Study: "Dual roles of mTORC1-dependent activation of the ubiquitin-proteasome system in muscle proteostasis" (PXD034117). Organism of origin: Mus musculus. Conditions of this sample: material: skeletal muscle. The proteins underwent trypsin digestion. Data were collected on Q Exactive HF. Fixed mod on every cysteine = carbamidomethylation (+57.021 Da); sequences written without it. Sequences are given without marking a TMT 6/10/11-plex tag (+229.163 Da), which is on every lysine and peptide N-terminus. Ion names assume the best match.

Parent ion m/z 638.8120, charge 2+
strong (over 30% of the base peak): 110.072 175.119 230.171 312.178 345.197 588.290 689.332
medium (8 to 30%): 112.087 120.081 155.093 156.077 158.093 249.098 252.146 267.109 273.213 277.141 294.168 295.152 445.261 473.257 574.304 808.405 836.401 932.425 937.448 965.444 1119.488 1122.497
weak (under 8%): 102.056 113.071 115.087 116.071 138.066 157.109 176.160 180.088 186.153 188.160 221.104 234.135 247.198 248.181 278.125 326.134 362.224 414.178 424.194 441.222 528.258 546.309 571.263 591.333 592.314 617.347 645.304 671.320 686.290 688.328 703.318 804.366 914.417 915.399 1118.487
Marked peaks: 175.119 y1 +R, 312.178 y2 +H, 441.222 y3 +E, 588.290 y4 +F, 703.318 y5 +D, 804.366 y6 +T, 932.425 y7 +Q, 345.197 b1 +D, 473.257 b2 +Q, 574.304 b3 +T, 689.332 b4 +D, 836.401 b5 +F, 965.444 b6 +E, 157.109 y1-H2O, 158.093 y1-NH3, 294.168 y2-H2O, 295.152 y2-NH3, 424.194 y3-NH3, 571.263 y4-NH3, 686.290 y5-NH3, 914.417 y7-H2O, 915.399 y7-NH3, 671.320 b4-H2O, 445.261 a2, 546.309 a3, 808.405 a5, 937.448 a6, 249.098 EH-H2O internal, 267.109 EH internal, 414.178 FEH internal, 102.056 imm E, 110.072 imm H, 112.087 imm R-NH3, 120.081 imm F, 230.171 cleaved tag
Shortlist:
1) DQTDFEHR, probability 99%
Chemical formula: C51[13C]4H82N15[15N]O19
Explained intensity: 81%
Bond coverage: 7 of 7
Taxon: Mus musculus
Precursor neutral mass: 1275.609 Da